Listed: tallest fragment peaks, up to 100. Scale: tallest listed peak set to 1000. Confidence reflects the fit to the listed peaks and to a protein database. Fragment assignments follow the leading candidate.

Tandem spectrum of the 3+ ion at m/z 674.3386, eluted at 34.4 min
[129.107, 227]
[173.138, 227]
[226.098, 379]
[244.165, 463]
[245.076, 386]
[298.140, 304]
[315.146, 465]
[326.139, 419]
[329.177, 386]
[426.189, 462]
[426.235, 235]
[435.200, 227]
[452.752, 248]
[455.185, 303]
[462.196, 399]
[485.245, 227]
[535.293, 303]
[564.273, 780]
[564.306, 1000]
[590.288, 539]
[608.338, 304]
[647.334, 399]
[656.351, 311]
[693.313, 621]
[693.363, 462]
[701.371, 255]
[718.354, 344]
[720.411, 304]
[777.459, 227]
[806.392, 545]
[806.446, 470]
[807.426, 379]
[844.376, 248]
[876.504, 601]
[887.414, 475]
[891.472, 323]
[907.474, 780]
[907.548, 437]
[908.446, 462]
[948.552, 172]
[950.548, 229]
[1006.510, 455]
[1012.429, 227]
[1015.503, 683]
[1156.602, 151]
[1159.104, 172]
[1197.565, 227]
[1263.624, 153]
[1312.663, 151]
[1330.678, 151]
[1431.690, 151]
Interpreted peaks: {"y4+": 564.273, "y5+ +E": 693.313, "y6+ +L": 806.392, "y8+ +VT": 1006.510, "y10+ +EQ": 1263.624, "y12+ +PA": 1431.690, "b4+": 462.196, "b5+ +K": 590.288, "b8+ +PAE": 887.414, "b9+ +Q": 1015.503, "b8-H2O++": 435.200, "b11-H2O+": 1197.565, "PAE internal": 298.140, "QVT internal": 329.177, "PAEQ internal": 426.189, "KPAE internal": 426.235}
Possible peptides: {"ADQFKPAEQVTLEPYER": "99%"}
PTMs: none
Chemical formula: C90H137N23O30
Monoisotopic mass: 2019.9902 Da
Error: +1.9 ppm
Backbone bonds with an ion: 8 of 16
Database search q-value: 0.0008
From protein: Fibrillarin-2 (LOC100282167, B6T4G7)
Organism: Zea mays
Observed mass: 2019.994 Da
Residues whose order the peaks leave open: A1-F4, P6-A7, V10-T11, P14-R17

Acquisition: The study's record names Arabidopsis thaliana and Zea mays. The study compares the proteomes of ER and Golgi membranes isolated by flotation centrifugation from etiolated maize coleoptiles and young Arabidopsis leaves, focusing on cell wall synthesis enzymes. Maize Golgi membranes were further separated by free-flow electrophoresis into fractions to examine how the proteins are distributed across them. Cleaved with trypsin. Instrument of acquisition: TripleTOF 5600.